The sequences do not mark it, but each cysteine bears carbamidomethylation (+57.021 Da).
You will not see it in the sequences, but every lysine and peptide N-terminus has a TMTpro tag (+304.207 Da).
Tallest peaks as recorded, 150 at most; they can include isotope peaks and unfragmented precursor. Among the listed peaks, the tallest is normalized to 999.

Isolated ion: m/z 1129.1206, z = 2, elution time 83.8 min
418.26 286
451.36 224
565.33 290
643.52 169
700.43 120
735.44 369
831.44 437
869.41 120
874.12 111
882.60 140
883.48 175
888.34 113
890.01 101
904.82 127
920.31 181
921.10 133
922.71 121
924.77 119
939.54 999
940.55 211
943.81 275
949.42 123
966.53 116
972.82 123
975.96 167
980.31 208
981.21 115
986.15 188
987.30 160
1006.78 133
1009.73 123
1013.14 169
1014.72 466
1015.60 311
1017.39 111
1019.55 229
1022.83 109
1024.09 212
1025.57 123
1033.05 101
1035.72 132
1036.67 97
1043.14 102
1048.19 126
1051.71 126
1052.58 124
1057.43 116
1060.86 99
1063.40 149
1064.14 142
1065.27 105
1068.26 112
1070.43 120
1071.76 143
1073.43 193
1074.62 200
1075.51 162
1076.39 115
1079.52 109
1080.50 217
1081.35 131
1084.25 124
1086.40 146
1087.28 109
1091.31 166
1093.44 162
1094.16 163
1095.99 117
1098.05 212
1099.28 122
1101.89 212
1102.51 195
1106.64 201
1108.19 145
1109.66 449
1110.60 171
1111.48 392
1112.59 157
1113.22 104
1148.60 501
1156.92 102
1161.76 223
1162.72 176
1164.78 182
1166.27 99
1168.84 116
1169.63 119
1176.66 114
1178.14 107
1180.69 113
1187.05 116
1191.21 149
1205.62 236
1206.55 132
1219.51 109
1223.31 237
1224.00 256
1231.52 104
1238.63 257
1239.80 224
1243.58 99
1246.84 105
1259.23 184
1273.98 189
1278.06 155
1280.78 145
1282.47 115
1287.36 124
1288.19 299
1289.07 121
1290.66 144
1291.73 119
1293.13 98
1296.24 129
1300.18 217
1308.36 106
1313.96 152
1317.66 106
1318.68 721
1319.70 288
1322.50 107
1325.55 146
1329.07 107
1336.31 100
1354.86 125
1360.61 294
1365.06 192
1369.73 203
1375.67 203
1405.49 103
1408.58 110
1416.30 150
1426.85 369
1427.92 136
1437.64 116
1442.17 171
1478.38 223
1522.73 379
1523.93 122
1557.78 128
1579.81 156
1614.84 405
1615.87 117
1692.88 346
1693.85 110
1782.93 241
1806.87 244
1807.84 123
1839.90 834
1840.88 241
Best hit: IGPAGMGMEGIGFGINK [0.99]
Explained intensity: 39% | Bond coverage: 15 of 16 | Protein match: Heterogeneous nuclear ribonucleoprotein M (HNRNPM, P52272) | Taxon: Homo sapiens | Neutral mass: 2256.227 Da | Peptide ends: one end was not made by the enzyme
Peak identities: 939.54 (y6) | 1839.90 (y16) | 1318.68 (b11) | 1148.60 (b9) | 1109.66 (y8) | 831.44 (b6) | 1614.84 (y13) | 1522.73 (b13) | 1426.85 (y11) | 735.44 (y4) | 1692.88 (b15) | 565.33 (y2) | 1319.70 (b11 M+1) | 418.26 (b1) | 1238.63 (y9) | 1806.87 (b16) | 1782.93 (y15) | 1840.88 (y16 M+1) | 1205.62 (b10) | 1019.55 (b8) | 451.36 (y1) | 1239.80 (y9 M+1) | 940.55 (y6 M+1) | 1369.73 (y10) | 1375.67 (b12) | 1110.60 (y8 M+1) | 643.52 (b4) | 1579.81 (b14) | 882.60 (y5) | 1427.92 (y11 M+1) | 1206.55 (b10 M+1) | 1557.78 (y12) | 1052.58 (y7) | 1807.84 (b16 M+1) | 1523.93 (b13 M+1) | 700.43 (b5) | 1615.87 (y13 M+1) | 1693.85 (b15 M+1)

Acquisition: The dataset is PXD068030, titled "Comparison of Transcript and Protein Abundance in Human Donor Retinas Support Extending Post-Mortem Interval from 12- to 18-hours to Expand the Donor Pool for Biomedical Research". Source species: Homo sapiens. Sample details: material: retina (macular punch inferior to fovea); mixed in multiplex: post-mortem interval 12 h and 18 h, 7 donors; fraction: high pH fraction 33% acetonitrile. Cleaved with trypsin. Setup: Orbitrap Eclipse, CID. The fragment scans are low resolution (about ±0.5 m/z).